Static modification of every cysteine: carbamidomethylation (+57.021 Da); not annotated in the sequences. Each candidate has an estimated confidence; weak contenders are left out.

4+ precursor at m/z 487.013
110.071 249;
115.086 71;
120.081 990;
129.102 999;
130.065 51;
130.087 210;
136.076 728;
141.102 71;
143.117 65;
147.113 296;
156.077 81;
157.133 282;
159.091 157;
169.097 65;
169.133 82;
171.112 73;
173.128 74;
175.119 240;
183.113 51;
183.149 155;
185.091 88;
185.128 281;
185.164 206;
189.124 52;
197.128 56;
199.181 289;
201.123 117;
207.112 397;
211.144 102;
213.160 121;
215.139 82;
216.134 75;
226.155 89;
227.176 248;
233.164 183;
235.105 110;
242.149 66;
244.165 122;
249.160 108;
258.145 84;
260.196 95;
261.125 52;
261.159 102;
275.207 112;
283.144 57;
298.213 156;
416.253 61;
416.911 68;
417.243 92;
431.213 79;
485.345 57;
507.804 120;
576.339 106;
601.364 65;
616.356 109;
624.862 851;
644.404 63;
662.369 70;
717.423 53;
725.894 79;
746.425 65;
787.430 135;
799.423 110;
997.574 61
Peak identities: 175.119: y1 +R | 507.804: y8^2 | 576.339: y9^2 +H | 624.862: y10^2 +P | 416.911: y10^3 | 725.894: y12^2 +SD | 799.423: y13^2 +F | 235.105: b2 +AY | 997.574: y8-NH3 | 616.356: y10-NH3^2 | 207.112: a2 | 110.071: imm. H | 120.081: imm. F | 136.076: imm. Y | 417.243: y10^3 13C
Top candidate: AYIFSDPHSRILEQLR
ID confidence: 0.90
Close rivals: nothing close
Mods: none | Formula: C88H137N25O25 | Calculated mass: 1944.0217 Da | Matched intensity: 40% | Bonds covered: 7 of 15 | Observed mass: 1944.023 Da | Order not shown by the fragments: A1-Y2, S5-D6, S9-L15

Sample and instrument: Recorded for this sample: run type: standard. Ion dissociation was performed by HCD. No biological sample was used; the peptides were synthesised.